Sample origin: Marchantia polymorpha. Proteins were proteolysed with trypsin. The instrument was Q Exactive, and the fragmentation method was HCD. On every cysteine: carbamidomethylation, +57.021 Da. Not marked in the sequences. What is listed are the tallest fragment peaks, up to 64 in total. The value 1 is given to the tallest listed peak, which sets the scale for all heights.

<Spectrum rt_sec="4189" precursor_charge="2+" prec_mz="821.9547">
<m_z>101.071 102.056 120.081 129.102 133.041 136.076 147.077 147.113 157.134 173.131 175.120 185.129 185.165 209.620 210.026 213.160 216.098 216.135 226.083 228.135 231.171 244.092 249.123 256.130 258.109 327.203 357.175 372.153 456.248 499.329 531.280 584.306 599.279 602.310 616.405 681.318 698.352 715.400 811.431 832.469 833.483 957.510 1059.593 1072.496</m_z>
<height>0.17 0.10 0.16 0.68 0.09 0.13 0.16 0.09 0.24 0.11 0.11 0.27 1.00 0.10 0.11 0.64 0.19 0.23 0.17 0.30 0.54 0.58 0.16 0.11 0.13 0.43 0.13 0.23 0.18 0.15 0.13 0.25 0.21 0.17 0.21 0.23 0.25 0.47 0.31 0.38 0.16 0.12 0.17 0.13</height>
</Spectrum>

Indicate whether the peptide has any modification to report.
No, there is none to report.

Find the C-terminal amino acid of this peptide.
V, that is, valine.

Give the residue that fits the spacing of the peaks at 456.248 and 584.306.
The gap equals 128.058 and corresponds to glutamine (Q), which has a residue mass of 128.059.

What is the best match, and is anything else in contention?
1. VINEQNISESKVALV (99%)

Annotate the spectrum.
231.171 = y2, 616.405 = y6, 832.469 = y8, 1059.593 = y10, 213.160 = b2, 327.203 = b3, 456.248 = b4, 584.306 = b5, 698.352 = b6, 811.431 = b7, 681.318 = b6-NH3, 185.165 = a2, 157.134 = int AL-CO, 185.129 = int AL, 216.098 = int NE-CO, 216.135 = int SK, 226.083 = int NE-H2O, 228.135 = int IN, 244.092 = int NE, 258.109 = int EQ, 357.175 = int INE, 372.153 = int NEQ, 101.071 = immonium Q, 102.056 = immonium E

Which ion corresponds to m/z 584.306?
mz=584.306; ion=b5; description=the first 5 residues (VINEQ), charge 1+